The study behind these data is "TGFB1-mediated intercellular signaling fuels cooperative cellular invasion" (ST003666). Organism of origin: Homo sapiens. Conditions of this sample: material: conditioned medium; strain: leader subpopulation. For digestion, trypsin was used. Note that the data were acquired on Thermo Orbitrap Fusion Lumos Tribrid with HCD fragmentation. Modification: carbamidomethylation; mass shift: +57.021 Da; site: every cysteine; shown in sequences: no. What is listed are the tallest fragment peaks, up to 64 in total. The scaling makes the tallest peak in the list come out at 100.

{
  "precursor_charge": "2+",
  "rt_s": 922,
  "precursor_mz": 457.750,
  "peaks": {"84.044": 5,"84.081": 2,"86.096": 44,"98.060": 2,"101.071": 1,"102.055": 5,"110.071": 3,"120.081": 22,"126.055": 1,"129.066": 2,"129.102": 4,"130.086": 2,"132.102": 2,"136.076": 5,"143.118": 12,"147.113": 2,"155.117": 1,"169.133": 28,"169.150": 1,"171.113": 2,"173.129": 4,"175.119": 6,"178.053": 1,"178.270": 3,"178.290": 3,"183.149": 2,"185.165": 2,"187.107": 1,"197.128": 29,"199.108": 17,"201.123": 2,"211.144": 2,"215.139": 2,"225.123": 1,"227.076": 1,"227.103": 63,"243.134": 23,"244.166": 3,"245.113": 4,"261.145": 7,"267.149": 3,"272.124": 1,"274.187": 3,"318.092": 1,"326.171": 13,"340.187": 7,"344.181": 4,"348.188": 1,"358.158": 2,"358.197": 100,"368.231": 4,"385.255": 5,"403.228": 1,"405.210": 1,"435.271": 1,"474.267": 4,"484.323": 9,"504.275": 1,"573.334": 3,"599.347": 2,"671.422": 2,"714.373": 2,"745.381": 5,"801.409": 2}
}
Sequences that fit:
1. LSDDVPIR (confidence 0.90)
Formula: C39H67N11O14; Backbone bonds with an ion: 6 of 7; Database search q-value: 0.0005; Measured neutral mass: 913.485 Da
Peaks accounted for: Imm-L/I 86.096; a2 173.129; y1 175.119; b2 201.123; y3-17 368.231; y3 385.255; y4 484.323; y5 599.347; y6 714.373; y7 801.409